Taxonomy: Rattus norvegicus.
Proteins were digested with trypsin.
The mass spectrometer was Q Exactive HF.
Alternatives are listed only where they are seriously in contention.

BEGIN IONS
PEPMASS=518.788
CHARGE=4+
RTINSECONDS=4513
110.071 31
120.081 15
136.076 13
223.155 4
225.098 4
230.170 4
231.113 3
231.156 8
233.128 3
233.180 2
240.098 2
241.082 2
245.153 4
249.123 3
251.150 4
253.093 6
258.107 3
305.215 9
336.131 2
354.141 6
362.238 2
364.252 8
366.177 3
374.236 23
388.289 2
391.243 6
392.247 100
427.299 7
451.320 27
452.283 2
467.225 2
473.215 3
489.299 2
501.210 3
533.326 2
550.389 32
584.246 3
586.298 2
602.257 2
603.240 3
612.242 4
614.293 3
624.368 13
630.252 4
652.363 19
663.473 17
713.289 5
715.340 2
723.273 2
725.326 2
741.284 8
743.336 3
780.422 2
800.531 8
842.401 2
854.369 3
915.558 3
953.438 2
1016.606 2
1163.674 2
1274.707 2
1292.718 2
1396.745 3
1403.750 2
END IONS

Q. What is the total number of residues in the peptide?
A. Peptide length = 12 residues.

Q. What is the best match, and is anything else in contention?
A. [+304.2071]-SPYQEFTDHLVK[+304.2071]
How sure: very strong, 99%

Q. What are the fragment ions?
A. 392.247 = b1; 550.389 = y2; 110.071 = imm. H; 451.320 = y1; 652.363 = b3; 663.473 = y3; 120.081 = imm. F; 624.368 = a3; 136.076 = imm. Y; 305.215 = intact tag; 364.252 = a1; 800.531 = y4; 354.141 = int. TDH; 253.093 = int. DH; 251.150 = int. HL; 223.155 = int. HL-CO; 225.098 = int. DH-CO; 501.210 = int. FTDH; 249.123 = int. FT; 258.107 = int. QE; 915.558 = y5; 366.177 = int. DHL; 231.113 = int. FT-H2O; 1403.750 = y9-NH3; 467.225 = int. TDHL; 1016.606 = y6; 780.422 = b4; 336.131 = int. TDH-H2O; 1163.674 = y7; 1292.718 = y8; 489.299 = b2; 1274.707 = y8-H2O; 240.098 = int. QE-H2O

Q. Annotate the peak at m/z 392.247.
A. m/z 392.247, ion b1, the first residue (S), charge 1+.

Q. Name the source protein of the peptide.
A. Small ribosomal subunit protein uS5 (Rps2, P27952), residues 264 to 275; it is shared, with other genes numbering 11.